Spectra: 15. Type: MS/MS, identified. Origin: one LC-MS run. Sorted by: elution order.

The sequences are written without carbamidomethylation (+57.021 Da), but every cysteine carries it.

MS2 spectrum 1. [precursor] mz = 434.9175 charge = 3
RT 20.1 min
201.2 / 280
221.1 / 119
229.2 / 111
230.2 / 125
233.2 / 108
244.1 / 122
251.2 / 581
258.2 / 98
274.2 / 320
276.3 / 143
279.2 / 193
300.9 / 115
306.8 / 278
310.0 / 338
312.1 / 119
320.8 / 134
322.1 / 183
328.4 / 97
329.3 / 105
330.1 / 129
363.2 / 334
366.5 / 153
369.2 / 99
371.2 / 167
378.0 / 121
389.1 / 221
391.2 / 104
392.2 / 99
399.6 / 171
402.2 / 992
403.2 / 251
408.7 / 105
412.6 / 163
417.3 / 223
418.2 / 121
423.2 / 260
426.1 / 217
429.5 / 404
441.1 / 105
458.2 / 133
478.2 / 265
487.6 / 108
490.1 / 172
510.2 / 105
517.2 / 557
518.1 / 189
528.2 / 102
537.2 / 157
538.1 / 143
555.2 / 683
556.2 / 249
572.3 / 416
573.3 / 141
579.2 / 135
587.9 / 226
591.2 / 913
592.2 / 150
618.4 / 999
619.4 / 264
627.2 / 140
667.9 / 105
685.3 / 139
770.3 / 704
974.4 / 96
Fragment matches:
mz,ion
402.2,y(3) +VRK
517.2,y(4) +D
618.4,y(5) +T
310.0,y(5)++
366.5,y(6)++ +I
423.2,y(7)++ +N
974.4,y(8) +E
537.2,y(9)++ +V
587.9,y(10)++ +T
230.2,b(2) +KT
329.3,b(3) +V
458.2,b(4) +E
572.3,b(5) +N
685.3,b(6) +I
312.1,b(3)-NH3
403.2,y(3) iso1
518.1,y(4) iso1
573.3,b(5) iso1
619.4,y(5) iso1
Peptide call: KTVENITDVRK (99%)
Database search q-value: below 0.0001

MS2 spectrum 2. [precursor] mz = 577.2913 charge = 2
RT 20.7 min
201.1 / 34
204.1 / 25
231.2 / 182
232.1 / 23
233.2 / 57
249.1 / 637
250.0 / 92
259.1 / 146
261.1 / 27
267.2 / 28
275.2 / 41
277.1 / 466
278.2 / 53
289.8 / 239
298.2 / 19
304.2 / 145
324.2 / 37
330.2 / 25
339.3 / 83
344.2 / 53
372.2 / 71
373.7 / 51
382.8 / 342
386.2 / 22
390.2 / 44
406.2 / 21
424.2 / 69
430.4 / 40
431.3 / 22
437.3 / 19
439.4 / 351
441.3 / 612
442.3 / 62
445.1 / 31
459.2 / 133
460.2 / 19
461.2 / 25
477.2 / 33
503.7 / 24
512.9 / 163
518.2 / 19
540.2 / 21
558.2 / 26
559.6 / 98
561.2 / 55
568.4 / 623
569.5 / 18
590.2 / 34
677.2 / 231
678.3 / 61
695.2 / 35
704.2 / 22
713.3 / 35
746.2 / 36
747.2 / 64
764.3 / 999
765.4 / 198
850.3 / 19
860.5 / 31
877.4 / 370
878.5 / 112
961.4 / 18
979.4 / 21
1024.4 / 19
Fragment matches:
mz,ion
304.2,y(2) +ER
441.3,y(3) +H
289.8,y(4)++ +H
677.2,y(5) +V
339.3,y(5)++
764.3,y(6) +S
382.8,y(6)++
877.4,y(7) +I
439.4,y(7)++
512.9,y(8)++ +F
277.1,b(2) +EF
390.2,b(3) +I
477.2,b(4) +S
713.3,b(6) +VH
979.4,b(8) +HE
424.2,y(3)-NH3
561.2,y(4)-NH3
746.2,y(6)-H2O
747.2,y(6)-NH3
860.5,y(7)-NH3
259.1,b(2)-H2O
372.2,b(3)-H2O
459.2,b(4)-H2O
558.2,b(5)-H2O
695.2,b(6)-H2O
961.4,b(8)-H2O
249.1,a(2)
568.4,precursor-H2O++
442.3,y(3) iso1
460.2,b(4)-H2O iso1
678.3,y(5) iso1
765.4,y(6) iso1
878.5,y(7) iso1
Peptide call: EFISVHHER (99%)
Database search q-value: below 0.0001

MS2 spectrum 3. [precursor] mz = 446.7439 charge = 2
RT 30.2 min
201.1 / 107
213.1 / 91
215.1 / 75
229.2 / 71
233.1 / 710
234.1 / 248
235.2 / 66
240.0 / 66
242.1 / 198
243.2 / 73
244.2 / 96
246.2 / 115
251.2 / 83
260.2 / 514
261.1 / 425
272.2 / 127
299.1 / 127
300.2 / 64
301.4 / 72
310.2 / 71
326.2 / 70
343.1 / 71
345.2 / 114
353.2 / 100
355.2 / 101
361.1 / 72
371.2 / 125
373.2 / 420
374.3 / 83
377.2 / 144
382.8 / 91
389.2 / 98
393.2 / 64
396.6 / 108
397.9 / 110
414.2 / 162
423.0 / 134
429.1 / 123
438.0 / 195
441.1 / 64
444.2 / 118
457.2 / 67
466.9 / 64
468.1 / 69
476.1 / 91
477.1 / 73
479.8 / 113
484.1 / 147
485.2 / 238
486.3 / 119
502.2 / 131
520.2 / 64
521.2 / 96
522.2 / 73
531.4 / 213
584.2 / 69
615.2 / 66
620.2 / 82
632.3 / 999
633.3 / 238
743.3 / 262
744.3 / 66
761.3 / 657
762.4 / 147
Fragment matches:
mz,ion
260.2,y(2) +LK
373.2,y(3) +L
444.2,y(4) +A
531.4,y(5) +S
632.3,y(6) +T
761.3,y(7) +E
520.2,b(5)
242.1,y(2)-H2O
355.2,y(3)-H2O
502.2,b(5)-H2O
233.1,a(2)
438.0,precursor-H2O++
374.3,y(3) iso1
762.4,y(7) iso1
Peptide call: METSALLK (99%)
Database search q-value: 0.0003

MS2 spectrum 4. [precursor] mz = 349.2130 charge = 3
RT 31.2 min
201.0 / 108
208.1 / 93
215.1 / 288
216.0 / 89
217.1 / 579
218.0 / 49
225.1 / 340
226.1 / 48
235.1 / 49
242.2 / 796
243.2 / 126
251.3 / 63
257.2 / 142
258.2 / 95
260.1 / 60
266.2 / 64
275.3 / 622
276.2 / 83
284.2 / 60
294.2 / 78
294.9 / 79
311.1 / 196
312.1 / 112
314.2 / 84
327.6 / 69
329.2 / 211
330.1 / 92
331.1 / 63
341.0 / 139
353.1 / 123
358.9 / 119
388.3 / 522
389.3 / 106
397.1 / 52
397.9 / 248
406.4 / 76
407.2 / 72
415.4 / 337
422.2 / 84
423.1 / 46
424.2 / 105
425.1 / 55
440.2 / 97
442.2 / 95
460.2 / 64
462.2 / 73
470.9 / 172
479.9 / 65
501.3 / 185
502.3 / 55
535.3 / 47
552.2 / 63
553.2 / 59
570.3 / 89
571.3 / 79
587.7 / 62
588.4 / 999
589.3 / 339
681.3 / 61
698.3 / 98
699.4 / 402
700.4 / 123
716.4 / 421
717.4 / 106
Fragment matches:
mz,ion
275.3,y(2) +KK
388.3,y(3) +L
501.3,y(4) +L
251.3,y(4)++
588.4,y(5) +S
716.4,y(6) +Q
358.9,y(6)++
415.4,y(7)++ +L
479.9,y(8)++ +E
217.1,b(2) +SE
257.2,y(2)-H2O
440.2,b(4)-H2O
389.3,y(3) iso1
502.3,y(4) iso1
589.3,y(5) iso1
717.4,y(6) iso1
Peptide call: SELQSLLKK (99%)
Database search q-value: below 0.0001

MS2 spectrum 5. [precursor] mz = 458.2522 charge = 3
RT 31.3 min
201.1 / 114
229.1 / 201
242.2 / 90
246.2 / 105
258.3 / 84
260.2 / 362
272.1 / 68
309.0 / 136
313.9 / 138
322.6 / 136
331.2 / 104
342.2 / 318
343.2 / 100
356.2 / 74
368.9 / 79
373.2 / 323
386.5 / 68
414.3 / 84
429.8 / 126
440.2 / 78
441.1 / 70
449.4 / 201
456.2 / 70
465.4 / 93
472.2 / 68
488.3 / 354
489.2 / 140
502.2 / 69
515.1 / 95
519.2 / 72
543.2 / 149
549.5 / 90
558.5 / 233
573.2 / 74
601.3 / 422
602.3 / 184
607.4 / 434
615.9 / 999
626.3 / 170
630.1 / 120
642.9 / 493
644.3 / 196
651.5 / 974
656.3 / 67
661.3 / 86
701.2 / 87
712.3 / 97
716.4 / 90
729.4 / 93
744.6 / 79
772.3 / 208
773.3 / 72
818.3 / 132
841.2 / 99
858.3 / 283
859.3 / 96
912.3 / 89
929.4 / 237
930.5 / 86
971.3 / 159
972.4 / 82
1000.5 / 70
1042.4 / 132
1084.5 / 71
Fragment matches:
mz,ion
260.2,y(2) +IK
373.2,y(3) +L
488.3,y(4) +D
601.3,y(5) +L
729.4,y(6) +Q
558.5,y(9)++ +RET
615.9,y(10)++ +D
651.5,y(11)++ +A
414.3,b(4)
543.2,b(5) +E
272.1,b(5)++
644.3,b(6) +T
322.6,b(6)++
772.3,b(7) +Q
386.5,b(7)++
1000.5,b(9) +LD
242.2,y(2)-H2O
626.3,b(6)-H2O
489.2,y(4) iso1
602.3,y(5) iso1
773.3,b(7) iso1
Peptide call: AADRETQLDLIK (99%)
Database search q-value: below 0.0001

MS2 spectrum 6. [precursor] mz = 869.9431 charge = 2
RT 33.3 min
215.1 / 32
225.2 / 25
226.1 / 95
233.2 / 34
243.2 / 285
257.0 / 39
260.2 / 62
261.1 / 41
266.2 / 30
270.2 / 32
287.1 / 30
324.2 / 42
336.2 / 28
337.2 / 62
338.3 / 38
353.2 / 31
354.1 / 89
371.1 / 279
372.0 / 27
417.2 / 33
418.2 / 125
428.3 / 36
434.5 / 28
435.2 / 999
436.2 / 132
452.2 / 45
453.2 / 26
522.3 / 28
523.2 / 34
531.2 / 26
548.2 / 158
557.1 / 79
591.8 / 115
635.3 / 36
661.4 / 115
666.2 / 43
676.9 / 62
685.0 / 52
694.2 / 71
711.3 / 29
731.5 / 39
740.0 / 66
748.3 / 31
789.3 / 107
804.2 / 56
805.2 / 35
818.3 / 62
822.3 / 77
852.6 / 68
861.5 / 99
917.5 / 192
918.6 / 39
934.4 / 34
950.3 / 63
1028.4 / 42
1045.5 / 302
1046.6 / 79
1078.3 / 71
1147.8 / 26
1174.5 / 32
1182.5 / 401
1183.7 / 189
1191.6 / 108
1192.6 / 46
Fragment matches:
mz,ion
435.2,y(3) +PYR
548.2,y(4) +I
661.4,y(5) +L
789.3,y(6) +Q
917.5,y(7) +Q
1045.5,y(8) +Q
1182.5,y(9) +H
591.8,y(9)++
685.0,y(10)++ +W
243.2,b(2) +NQ
371.1,b(3) +Q
557.1,b(4) +W
694.2,b(5) +H
822.3,b(6) +Q
950.3,b(7) +Q
1078.3,b(8) +Q
1191.6,b(9) +L
417.2,y(3)-H2O
418.2,y(3)-NH3
531.2,y(4)-NH3
1028.4,y(8)-NH3
226.1,b(2)-NH3
353.2,b(3)-H2O
354.1,b(3)-NH3
804.2,b(6)-H2O
1174.5,b(9)-NH3
215.1,a(2)
666.2,a(5)
372.0,b(3) iso1
436.2,y(3) iso1
918.6,y(7) iso1
1046.6,y(8) iso1
1183.7,y(9) iso1
1192.6,b(9) iso1
Peptide call: NQQWHQQQLIPYR (99%)
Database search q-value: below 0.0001

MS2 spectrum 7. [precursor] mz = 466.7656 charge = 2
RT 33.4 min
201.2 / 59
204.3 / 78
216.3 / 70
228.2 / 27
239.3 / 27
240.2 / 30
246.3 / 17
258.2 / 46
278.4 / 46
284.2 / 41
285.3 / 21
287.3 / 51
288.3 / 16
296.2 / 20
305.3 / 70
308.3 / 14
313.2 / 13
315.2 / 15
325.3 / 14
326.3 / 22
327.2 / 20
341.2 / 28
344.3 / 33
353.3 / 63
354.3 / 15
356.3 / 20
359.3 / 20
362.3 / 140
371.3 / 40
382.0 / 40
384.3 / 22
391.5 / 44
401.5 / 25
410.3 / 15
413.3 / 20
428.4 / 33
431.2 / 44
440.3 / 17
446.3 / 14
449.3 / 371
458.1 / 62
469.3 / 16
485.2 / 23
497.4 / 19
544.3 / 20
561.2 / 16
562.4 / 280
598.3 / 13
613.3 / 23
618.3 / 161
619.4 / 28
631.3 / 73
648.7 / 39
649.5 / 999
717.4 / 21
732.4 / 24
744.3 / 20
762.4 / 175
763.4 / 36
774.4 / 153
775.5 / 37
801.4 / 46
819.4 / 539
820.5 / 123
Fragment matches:
mz,ion
278.4,y(2) +MK
391.5,y(3) +I
618.3,y(6) +GGI
774.4,y(8) +GV
216.3,b(3) +SAG
287.3,a(4)
619.4,y(6) iso1
775.5,y(8) iso1
Peptide call: SAGVGGIIMK (90%)
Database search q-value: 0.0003

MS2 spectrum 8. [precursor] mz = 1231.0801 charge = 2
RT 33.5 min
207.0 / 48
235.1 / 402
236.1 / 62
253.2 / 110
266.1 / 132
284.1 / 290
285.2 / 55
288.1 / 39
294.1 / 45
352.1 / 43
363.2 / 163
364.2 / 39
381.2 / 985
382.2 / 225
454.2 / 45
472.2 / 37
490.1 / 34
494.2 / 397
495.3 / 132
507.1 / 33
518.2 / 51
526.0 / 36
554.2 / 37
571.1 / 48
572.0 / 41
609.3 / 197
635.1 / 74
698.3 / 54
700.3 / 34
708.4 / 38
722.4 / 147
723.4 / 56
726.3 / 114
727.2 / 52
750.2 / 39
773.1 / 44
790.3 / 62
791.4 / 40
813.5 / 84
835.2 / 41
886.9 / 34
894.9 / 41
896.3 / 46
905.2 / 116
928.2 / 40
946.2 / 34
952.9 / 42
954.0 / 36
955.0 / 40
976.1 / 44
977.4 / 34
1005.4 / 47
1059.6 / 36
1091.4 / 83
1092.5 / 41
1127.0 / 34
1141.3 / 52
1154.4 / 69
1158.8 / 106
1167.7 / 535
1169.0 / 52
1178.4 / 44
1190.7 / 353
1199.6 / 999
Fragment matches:
mz,ion
284.1,y(2) +HK
381.2,y(3) +P
494.2,y(4) +L
609.3,y(5) +D
722.4,y(6) +L
1091.4,y(9) +QQI
905.2,y(15)++
352.1,b(3) +GM(ox)M(ox)
554.2,b(5) +TT
790.3,b(7) +VH
1141.3,b(10) +SYT
266.1,y(2)-H2O
363.2,y(3)-H2O
635.1,b(6)-H2O
382.2,y(3) iso1
495.3,y(4) iso1
723.4,y(6) iso1
791.4,b(7) iso1
1092.5,y(9) iso1
Peptide call: GM(ox)M(ox)TTVHSYTNDQQILDLPHK (99%)
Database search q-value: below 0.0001

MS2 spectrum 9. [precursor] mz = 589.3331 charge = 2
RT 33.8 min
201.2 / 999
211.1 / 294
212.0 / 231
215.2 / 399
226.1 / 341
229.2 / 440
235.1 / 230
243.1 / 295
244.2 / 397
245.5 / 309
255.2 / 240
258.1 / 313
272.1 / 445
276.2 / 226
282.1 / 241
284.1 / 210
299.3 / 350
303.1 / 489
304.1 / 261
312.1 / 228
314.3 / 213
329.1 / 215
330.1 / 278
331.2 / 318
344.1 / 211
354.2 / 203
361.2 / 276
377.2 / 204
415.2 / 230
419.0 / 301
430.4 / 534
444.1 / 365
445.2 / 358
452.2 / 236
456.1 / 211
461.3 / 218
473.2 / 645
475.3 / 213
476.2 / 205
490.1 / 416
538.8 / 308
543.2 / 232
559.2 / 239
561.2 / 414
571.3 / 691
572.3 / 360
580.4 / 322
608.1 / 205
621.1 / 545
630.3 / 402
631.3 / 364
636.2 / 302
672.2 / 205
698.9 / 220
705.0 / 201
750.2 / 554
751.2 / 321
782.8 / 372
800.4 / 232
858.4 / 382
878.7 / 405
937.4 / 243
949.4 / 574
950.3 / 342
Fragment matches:
mz,ion
303.1,y(2) +KR
473.2,y(4) +GL
636.2,y(5) +Y
354.2,y(6)++ +A
243.1,b(2) +EL
215.2,a(2)
580.4,precursor-H2O++
Peptide call: ELLDAYGLKR (90%)
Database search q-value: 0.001

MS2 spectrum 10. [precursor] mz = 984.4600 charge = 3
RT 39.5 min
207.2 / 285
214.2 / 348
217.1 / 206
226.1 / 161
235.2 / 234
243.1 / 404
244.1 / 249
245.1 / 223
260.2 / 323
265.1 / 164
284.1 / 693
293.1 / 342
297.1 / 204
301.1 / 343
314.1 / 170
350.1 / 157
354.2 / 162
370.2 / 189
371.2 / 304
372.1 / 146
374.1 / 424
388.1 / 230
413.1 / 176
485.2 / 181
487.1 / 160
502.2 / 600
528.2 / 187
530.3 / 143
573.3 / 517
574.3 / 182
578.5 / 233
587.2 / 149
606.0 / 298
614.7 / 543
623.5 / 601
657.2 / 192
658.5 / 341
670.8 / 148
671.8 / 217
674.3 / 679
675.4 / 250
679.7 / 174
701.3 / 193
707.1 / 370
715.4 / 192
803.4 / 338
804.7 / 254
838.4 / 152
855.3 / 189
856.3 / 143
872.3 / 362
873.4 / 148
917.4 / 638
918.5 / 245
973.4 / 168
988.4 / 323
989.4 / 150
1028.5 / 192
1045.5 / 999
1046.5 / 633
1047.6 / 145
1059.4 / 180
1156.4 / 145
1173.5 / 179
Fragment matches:
mz,ion
260.2,y(2) +LK
388.1,y(3) +Q
502.2,y(4) +N
573.3,y(5) +A
674.3,y(6) +T
803.4,y(7) +E
917.4,y(8) +N
988.4,y(9) +A
1045.5,y(10) +G
1173.5,y(11) +Q
301.1,b(2) +WN
872.3,b(7)
623.5,b(10)++ +PFE
679.7,b(11)++ +I
715.4,b(12)++ +A
370.2,y(3)-H2O
1028.5,y(10)-NH3
413.1,b(3)-NH3
855.3,b(7)-NH3
973.4,b(17)-H2O++
485.2,y(4)-NH3 or b(8)++
574.3,y(5) iso1
675.4,y(6) iso1
873.4,b(7) iso1
989.4,y(9) iso1
1046.5,y(10) iso1
Peptide call: WNEDNGRPFEIAYEGQGANETANQLK (99%)
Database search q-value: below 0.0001

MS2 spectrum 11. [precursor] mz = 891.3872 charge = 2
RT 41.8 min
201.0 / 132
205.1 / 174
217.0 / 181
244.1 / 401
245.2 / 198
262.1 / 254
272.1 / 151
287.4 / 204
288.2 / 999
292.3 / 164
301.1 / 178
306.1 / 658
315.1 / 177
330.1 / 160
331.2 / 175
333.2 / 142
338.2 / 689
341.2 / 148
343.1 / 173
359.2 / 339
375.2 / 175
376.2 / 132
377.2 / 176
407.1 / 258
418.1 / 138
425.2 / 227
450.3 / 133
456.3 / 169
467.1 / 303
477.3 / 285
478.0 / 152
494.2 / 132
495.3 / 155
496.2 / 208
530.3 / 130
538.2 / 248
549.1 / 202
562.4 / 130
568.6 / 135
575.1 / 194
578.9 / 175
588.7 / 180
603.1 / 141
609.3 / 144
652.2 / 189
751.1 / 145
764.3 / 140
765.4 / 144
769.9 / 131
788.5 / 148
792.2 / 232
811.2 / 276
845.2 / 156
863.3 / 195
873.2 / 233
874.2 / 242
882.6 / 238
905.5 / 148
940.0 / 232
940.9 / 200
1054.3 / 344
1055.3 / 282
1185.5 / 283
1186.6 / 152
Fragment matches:
mz,ion
338.2,y(2) +YR
467.1,y(3) +E
538.2,y(4) +A
811.2,y(6) +CL
1054.3,y(8) +NE
1185.5,y(9) +M
205.1,b(2) +GF
306.1,b(3) +T
377.2,b(4) +A
288.2,b(3)-H2O
359.2,b(4)-H2O
882.6,precursor-H2O++
1055.3,y(8) iso1
1186.6,y(9) iso1
Peptide call: GFTAYGMNECLAEYR (99%)
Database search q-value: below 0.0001

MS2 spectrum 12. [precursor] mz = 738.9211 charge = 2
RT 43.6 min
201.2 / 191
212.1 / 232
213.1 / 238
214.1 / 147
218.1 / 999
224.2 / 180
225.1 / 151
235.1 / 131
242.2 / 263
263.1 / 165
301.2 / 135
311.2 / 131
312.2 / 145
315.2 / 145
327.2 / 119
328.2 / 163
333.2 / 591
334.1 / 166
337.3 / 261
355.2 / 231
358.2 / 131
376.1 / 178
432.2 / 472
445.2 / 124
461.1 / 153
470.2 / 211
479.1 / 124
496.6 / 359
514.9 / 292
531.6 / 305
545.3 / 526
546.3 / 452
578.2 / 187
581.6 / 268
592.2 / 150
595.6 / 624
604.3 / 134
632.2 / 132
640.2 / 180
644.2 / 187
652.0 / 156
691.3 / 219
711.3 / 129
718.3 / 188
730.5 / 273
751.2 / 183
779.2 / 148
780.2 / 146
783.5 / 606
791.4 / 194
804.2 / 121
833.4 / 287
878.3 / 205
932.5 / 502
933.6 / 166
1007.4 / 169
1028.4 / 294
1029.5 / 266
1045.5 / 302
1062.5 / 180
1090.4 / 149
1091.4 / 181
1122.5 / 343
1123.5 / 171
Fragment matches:
mz,ion
218.1,y(2) +AK
333.2,y(3) +D
432.2,y(4) +V
545.3,y(5) +I
644.2,y(6) +V
791.4,y(7) +F
878.3,y(8) +S
1007.4,y(9) +E
1122.5,y(10) +D
242.2,b(2) +KL
355.2,b(3) +L
470.2,b(4) +D
833.4,b(7) +ESF
932.5,b(8) +V
1045.5,b(9) +I
315.2,y(3)-H2O
224.2,b(2)-H2O
337.3,b(3)-H2O
1028.4,b(9)-NH3
327.2,a(3)
933.6,b(8) iso1
1123.5,y(10) iso1
Peptide call: KLLDESFVIVDAK (99%)
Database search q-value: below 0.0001

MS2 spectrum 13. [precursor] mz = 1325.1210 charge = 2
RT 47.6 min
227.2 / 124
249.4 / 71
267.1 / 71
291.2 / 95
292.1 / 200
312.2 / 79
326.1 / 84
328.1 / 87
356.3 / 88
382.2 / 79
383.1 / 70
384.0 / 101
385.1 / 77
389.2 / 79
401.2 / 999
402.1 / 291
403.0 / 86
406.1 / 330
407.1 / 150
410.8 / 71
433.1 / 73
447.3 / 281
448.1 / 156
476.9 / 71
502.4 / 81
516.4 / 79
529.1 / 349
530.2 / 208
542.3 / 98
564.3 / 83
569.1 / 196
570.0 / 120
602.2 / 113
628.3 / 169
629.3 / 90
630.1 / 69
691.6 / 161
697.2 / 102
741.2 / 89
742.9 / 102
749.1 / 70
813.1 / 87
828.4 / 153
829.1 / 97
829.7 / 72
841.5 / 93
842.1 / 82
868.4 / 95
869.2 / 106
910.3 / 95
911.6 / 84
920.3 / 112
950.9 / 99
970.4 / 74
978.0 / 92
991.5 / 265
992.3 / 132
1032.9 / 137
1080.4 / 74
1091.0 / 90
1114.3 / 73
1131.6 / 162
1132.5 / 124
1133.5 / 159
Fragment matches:
mz,ion
401.2,y(3) +PRE
529.1,y(4) +K
628.3,y(5) +V
828.4,y(7) +SI
991.5,y(8) +Y
406.1,b(3) +(pyro)-QYM
569.1,b(4) +Y
697.2,b(5) +Q
389.2,b(3)-NH3
402.1,y(3) iso1
629.3,y(5) iso1
992.3,y(8) iso1
Peptide call: (pyro)-QYMYQNGTPYDTNVYSIVKPRE (99%)
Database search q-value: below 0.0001

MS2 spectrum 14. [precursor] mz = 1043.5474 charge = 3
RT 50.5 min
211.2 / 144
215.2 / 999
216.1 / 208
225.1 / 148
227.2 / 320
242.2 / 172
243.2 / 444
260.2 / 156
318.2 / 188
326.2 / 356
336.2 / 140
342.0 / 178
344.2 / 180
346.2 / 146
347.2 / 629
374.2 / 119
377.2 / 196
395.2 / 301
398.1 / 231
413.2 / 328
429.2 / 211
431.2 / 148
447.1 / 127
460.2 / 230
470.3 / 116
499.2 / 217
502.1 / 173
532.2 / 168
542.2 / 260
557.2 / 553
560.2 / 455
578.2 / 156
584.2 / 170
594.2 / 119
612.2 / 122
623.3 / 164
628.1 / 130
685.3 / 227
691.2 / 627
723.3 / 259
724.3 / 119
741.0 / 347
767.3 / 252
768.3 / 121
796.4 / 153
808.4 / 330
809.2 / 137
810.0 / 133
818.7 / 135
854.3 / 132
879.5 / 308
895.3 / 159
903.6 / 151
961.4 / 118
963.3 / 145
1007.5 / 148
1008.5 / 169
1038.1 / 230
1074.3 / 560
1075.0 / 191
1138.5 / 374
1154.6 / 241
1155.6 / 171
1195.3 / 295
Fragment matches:
mz,ion
260.2,y(2) +IK
347.2,y(3) +S
460.2,y(4) +I
623.3,y(5) +Y
808.4,y(7) +GQ
879.5,y(8) +A
1007.5,y(9) +Q
1154.6,y(10) +F
796.4,y(14)++
903.6,y(16)++ +SK
1074.3,y(19)++ +PED
1138.5,y(20)++ +K
243.2,b(2) +EI
344.2,b(3) +T
431.2,b(4) +S
578.2,b(5) +F
854.3,b(7) +YL
818.7,b(14)++
242.2,y(2)-H2O
225.1,b(2)-H2O
326.2,b(3)-H2O
413.2,b(4)-H2O
560.2,b(5)-H2O
723.3,b(6)-H2O
215.2,a(2)
724.3,b(6)-H2O iso1
809.2,y(7) iso1
1155.6,y(10) iso1
Peptide call: EITSFYLKPEDSKPLPEFQAGQYISIK (99%)
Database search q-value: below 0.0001

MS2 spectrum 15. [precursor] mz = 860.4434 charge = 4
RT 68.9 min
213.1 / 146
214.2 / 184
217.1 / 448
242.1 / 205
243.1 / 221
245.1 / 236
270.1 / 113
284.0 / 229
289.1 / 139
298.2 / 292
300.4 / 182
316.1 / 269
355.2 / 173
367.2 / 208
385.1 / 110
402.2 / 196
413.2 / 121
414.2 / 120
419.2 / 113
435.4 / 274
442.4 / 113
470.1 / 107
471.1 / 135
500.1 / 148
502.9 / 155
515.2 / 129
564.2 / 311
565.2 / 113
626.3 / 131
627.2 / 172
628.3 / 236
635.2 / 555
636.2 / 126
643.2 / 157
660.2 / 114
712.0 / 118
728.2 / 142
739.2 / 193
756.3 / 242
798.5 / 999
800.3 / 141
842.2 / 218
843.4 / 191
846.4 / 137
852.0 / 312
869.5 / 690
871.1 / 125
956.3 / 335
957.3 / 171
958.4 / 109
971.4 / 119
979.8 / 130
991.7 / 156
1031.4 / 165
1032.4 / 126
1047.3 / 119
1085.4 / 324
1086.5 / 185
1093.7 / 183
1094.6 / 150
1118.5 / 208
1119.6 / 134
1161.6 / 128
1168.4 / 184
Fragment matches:
mz,ion
564.2,y(4)
635.2,y(5) +A
798.5,y(6) +Y
956.3,y(8) +SA
1085.4,y(9) +E
242.1,b(2) +QI
355.2,b(3) +L
515.2,b(4) +C
643.2,b(5) +Q
756.3,b(6) +L
979.8,b(17)++
1093.7,b(19)++ +ID
270.1,y(2)-H2O
626.3,b(5)-NH3
739.2,b(6)-NH3
214.2,a(2)
869.5,y(7) or b(7)
565.2,y(4) iso1
636.2,y(5) iso1
957.3,y(8) iso1
1086.5,y(9) iso1
Peptide call: QILCQLLPVSYAFHSSLIDPAESAYAEFLR (99%)
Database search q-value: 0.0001

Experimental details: The sample was taken from Bacillus subtilis subsp. subtilis NCIB 3610 = ATCC 6051 = DSM 10. Proteins were proteolysed with trypsin. Tandem mass spectra were obtained by HCD. Fragment m/z values are accurate only to about 0.5.